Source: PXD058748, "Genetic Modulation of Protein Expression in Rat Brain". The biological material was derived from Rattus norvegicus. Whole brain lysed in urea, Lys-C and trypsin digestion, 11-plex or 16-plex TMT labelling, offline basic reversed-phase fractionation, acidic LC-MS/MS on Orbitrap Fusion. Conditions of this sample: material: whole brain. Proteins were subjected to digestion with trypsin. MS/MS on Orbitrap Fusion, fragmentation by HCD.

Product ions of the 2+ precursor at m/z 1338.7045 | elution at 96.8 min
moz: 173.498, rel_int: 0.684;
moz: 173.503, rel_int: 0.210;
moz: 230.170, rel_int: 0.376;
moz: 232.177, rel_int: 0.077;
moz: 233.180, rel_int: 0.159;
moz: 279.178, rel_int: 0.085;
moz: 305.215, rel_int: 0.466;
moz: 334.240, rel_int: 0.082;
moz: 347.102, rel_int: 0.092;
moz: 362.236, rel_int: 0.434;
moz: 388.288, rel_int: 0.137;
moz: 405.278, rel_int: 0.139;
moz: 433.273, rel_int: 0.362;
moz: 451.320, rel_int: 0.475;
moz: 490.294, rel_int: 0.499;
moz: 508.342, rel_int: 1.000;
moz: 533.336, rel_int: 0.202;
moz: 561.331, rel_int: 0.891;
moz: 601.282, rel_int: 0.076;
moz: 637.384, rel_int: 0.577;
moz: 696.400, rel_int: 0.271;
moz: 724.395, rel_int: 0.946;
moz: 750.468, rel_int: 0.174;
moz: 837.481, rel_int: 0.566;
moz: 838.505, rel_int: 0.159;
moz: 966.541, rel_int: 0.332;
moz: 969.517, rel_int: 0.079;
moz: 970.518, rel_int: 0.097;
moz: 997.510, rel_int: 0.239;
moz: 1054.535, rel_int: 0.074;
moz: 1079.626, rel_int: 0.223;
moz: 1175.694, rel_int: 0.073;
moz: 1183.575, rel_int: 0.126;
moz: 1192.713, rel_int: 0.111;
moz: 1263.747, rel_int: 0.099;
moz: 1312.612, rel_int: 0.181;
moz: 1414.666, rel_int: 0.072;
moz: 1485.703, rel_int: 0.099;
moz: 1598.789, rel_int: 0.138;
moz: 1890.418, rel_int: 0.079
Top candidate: (tmtpro)-GAGAYIC(cam)GEETALIESIEGK(tmtpro)
Est. probability: 0.99
Modifications: a TMTpro tag on the N-terminus, carbamidomethylation on C7 and a TMTpro tag on K20
Chemical formula: C104[13C]14H192N24[15N]4O39S
Calculated mass: 2675.3973 Da
Mass error: -1.1 ppm
Matched intensity: 78%
Backbone bonds with an ion: 18 of 19
Species: Rattus norvegicus
Neutral mass: 2675.394 Da
Peak assignments: 305.215 = whole tag, 334.240 = a1, 347.102 = int. C(cam)GE, 362.236 = b1, 405.278 = a2, 433.273 = b2, 451.320 = y1, 490.294 = b3, 508.342 = y2, 533.336 = a4, 561.331 = b4, 637.384 = y3, 696.400 = a5, 724.395 = b5, 750.468 = y4, 837.481 = b6, 966.541 = y6, 969.517 = a7, 997.510 = b7, 1054.535 = b8, 1079.626 = y7, 1175.694 = y8-NH3, 1183.575 = b9, 1192.713 = y8, 1263.747 = y9, 1312.612 = b10